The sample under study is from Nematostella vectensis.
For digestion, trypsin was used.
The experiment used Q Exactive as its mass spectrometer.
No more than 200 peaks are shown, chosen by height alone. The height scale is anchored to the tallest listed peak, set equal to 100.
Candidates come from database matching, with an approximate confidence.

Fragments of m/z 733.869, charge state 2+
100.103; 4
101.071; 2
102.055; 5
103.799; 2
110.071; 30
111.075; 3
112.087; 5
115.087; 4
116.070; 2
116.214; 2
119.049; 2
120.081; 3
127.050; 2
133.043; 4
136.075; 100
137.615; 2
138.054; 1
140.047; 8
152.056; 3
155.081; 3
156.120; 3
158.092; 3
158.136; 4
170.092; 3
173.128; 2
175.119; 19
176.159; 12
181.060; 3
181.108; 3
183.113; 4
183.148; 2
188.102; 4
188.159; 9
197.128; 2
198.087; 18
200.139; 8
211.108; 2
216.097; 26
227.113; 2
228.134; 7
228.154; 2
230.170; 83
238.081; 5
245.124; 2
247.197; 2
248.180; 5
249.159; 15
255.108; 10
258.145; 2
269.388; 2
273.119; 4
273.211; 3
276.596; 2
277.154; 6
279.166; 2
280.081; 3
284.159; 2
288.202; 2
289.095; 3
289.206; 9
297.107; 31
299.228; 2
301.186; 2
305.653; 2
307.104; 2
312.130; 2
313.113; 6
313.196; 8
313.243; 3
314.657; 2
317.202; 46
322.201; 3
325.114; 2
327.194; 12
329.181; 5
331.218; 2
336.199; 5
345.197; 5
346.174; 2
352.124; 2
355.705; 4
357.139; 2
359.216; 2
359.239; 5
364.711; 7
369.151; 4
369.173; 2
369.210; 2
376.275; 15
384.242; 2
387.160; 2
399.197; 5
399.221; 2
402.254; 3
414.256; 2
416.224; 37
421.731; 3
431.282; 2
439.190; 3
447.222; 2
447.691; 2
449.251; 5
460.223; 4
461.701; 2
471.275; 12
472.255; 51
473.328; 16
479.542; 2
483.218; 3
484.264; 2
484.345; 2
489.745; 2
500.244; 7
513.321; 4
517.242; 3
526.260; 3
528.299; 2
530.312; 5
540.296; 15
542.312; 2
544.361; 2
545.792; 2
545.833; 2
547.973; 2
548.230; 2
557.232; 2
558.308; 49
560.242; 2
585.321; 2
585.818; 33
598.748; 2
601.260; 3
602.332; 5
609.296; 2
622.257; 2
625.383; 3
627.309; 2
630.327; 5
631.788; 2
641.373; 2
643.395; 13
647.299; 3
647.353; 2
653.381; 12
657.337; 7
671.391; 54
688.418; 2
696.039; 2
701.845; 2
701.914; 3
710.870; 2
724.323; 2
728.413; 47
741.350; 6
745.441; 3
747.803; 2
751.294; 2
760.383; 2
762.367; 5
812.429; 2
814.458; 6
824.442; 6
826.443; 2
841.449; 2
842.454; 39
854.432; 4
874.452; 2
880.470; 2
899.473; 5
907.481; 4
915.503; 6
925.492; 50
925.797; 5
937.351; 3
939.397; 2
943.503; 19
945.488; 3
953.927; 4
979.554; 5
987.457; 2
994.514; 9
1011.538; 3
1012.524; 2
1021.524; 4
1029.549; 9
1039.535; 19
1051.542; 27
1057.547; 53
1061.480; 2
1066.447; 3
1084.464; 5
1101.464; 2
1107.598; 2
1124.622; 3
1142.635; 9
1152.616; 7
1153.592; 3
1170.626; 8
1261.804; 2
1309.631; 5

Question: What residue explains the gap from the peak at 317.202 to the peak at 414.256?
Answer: That is a gap of 97.054, so it matches proline (P) (residue mass 97.053).

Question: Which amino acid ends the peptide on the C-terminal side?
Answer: Aspartate (D).

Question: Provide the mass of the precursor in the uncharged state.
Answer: The calculation (m/z − 1.00728) × 2 returns 1465.723 Da.

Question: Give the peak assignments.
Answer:
297.107	y2
317.202	b1
414.256	b2
471.275	b3
558.308	b4
671.391	b5
728.413	b6
842.454	b7
943.503	b8
1057.547	b9
1170.626	b10
540.296	b4-H2O
653.381	b5-H2O
824.442	b7-H2O
925.492	b8-H2O
1039.535	b9-H2O
1152.616	b10-H2O
1153.592	b10-NH3
289.206	a1
530.312	a4
643.395	a5
814.458	a7
915.503	a8
1029.549	a9
1142.635	a10
155.081	internal-PG
188.102	internal-NT-CO
198.087	internal-NT-H2O
200.139	internal-NL-CO
216.097	internal-NT
228.134	internal-NL
249.159	internal-LY-CO
255.108	internal-GNT-H2O
258.145	internal-GSL
273.119	internal-GNT
277.154	internal-LY
329.181	internal-TNL
387.160	internal-GNTN
526.260	internal-PGSLGN
136.075	imm(Y)
230.170	cleaved tag

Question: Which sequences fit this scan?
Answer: (+229.16)-SPGSLGNTNLYD
Chance of being right: 0.99

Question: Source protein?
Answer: Laminin G domain-containing protein (NEMVEDRAFT_v1g110991, A7SAH0), residues 58 to 69.

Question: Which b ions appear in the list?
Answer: b1, b2, b3, b4, b5, b6, b7, b8, b9 and b10.

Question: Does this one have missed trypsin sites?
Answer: There are none.